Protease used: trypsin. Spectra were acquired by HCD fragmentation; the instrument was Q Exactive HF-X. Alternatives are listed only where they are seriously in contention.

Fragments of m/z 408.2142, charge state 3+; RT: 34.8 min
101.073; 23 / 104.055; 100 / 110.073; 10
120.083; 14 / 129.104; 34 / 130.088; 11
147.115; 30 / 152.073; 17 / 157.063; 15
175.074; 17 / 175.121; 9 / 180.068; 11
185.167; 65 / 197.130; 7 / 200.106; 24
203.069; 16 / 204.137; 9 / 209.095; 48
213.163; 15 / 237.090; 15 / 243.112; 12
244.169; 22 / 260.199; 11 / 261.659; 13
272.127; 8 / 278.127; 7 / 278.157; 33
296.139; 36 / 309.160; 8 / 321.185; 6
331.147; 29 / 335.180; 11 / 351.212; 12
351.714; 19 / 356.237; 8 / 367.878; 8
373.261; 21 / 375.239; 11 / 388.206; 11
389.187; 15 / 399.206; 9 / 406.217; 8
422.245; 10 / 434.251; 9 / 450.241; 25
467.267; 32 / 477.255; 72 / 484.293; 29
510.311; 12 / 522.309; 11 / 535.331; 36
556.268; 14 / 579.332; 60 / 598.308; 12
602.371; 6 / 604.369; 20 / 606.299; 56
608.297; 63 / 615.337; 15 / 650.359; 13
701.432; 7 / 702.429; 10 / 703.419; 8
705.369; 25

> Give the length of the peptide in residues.
Number of residues: 10.

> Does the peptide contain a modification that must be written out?
No modification to report.

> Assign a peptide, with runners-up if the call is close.
* KLNQMMAQMK, very high

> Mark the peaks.
147.115 (y1); 278.157 (y2); 406.217 (y3); 477.255 (y4); 608.297 (y5); 356.237 (b3); 484.293 (b4); 615.337 (b5); 129.104 (y1-H2O); 130.088 (y1-NH3); 388.206 (y3-H2O); 389.187 (y3-NH3); 296.139 (y5-NH3 2+); 467.267 (b4-NH3); 598.308 (b5-NH3); 331.147 (internal MAQ); 101.073 (immonium Q); 104.055 (immonium M)

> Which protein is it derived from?
UPF0154 protein KIJ07_06530 (KIJ07_06530, A0ABS7V558, Leuconostoc gelidum), residues 61 to 70; it is shared, with other genes numbering 1.

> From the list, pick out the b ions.
b3, b4 and b5.

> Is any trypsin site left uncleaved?
1, namely after K1.

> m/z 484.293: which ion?
m/z: 484.293 | Ion: b4 | Description: the first 4 residues (KLNQ), charge 1+